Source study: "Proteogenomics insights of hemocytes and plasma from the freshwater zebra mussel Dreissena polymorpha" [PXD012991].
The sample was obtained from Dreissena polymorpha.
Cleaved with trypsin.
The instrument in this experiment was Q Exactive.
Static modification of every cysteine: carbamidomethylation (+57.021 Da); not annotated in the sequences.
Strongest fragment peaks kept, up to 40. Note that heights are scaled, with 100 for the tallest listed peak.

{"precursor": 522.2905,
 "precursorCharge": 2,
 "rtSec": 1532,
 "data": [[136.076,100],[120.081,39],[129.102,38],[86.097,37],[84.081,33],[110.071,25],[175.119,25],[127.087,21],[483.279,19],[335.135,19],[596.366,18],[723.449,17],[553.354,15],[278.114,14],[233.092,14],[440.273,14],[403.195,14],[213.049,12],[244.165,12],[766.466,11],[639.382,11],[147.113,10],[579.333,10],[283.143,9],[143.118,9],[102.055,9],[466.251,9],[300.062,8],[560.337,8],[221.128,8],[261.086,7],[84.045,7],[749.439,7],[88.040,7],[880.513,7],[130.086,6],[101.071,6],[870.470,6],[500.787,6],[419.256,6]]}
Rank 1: YNGLIHK[Carbamyl]R
Posterior probability: 90%
PTMs: carbamylation on K7; Monoisotopic mass: 1042.5672 Da; Precursor mass error: -0.7 ppm; Bonds covered: 6 of 7; Observed mass: 1042.566 Da; Residues the ladder does not order: H6-K7
Assigned peaks:
| m/z | ion |
|---|---|
| 86.097 | imm. L/I |
| 110.071 | imm. H |
| 136.076 | imm. Y |
| 175.119 | y1 |
| 261.086 | b2-NH3 |
| 278.114 | b2 |
| 335.135 | b3 |
| 466.251 | y3-NH3 |
| 483.279 | y3 |
| 579.333 | y4-NH3 |
| 596.366 | y4 |
| 749.439 | y6-NH3 |
| 766.466 | y6 |
| 880.513 | y7 |